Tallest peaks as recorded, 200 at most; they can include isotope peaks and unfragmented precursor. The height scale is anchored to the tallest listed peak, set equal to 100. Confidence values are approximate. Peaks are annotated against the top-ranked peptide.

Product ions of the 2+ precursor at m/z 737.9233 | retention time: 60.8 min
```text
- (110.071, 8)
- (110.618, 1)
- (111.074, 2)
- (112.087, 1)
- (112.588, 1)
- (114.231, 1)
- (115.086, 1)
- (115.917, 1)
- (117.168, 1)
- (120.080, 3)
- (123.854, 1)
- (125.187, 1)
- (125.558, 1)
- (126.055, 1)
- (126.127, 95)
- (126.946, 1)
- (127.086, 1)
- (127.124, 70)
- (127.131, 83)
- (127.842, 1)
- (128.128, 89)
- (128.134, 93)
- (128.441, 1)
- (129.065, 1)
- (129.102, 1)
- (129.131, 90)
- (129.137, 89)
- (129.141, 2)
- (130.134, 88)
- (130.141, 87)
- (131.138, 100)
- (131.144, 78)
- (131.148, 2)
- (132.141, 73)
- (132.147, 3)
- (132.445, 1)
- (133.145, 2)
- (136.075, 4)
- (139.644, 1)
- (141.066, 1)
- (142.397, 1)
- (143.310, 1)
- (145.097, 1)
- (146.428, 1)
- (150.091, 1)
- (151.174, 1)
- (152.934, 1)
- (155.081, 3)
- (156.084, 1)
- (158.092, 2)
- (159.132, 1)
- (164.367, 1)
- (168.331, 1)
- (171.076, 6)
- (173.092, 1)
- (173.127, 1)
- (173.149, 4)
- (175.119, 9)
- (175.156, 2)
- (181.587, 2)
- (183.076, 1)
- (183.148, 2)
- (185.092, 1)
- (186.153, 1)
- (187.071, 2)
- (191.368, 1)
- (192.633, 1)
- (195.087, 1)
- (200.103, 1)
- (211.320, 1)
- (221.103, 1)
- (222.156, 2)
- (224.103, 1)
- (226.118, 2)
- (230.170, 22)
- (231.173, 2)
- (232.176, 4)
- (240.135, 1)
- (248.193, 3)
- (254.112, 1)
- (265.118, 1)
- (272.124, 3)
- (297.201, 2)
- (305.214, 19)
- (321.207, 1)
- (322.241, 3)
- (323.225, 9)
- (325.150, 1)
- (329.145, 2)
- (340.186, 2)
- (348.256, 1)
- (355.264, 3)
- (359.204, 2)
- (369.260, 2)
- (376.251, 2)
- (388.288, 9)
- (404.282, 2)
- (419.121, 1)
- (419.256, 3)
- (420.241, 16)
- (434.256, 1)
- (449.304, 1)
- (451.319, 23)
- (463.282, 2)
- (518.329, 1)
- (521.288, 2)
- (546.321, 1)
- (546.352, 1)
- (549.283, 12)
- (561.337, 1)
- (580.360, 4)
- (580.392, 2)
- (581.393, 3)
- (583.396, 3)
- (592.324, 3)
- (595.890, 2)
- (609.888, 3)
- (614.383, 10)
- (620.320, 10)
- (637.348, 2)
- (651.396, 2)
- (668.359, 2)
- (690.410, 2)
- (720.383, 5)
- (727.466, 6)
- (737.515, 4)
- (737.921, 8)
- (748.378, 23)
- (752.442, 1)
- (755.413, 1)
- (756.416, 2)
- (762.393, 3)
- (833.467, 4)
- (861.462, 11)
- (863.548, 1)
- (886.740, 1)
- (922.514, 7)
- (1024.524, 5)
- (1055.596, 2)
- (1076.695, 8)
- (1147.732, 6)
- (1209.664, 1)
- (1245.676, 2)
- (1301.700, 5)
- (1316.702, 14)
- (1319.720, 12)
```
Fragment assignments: 451.32 y1+ +K(+304.21), 614.38 y2+ +Y, 727.47 y3+ +L, 1055.60 y6+ +EAQ, 420.24 b1+ +(+304.21)-D, 549.28 b2+ +E, 620.32 b3+ +A, 748.38 b4+ +Q, 861.46 b5+ +L, 1024.52 b6+ +Y, 521.29 a2+, 592.32 a3+, 720.38 a4+, 833.47 a5+, 737.92 precursor++, 329.15 int(EAQ), 136.08 imm Y, 305.21 cleaved tag, 126.13 tag reporter, 127.12 tag reporter, 127.13 tag reporter, 128.13 tag reporter, 128.13 tag reporter, 129.13 tag reporter, 129.14 tag reporter, 129.14 tag reporter, 130.13 tag reporter, 130.14 tag reporter, 131.14 tag reporter, 131.14 tag reporter, 131.15 tag reporter, 132.14 tag reporter, 132.15 tag reporter, 133.15 tag reporter
Likeliest peptide: (+304.21)-DEAQLYK(+304.21) (very strong)
Modifications: a TMTpro tag on the N-terminus and a TMTpro tag on K7; Monoisotopic mass: 1473.8324 Da; Error: -0.3 ppm; Intensity explained: 82%; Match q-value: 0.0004; Organism: Mus musculus; Neutral mass: 1473.832 Da; Residues whose order the peaks leave open: none

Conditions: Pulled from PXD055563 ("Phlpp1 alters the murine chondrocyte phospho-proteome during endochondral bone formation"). Organism of origin: Mus musculus. Conditions of this sample: material: chondrocytes; extract: total protein (unenriched); fraction: 10. Proteolysis was carried out with trypsin. Recorded on Orbitrap Fusion Lumos.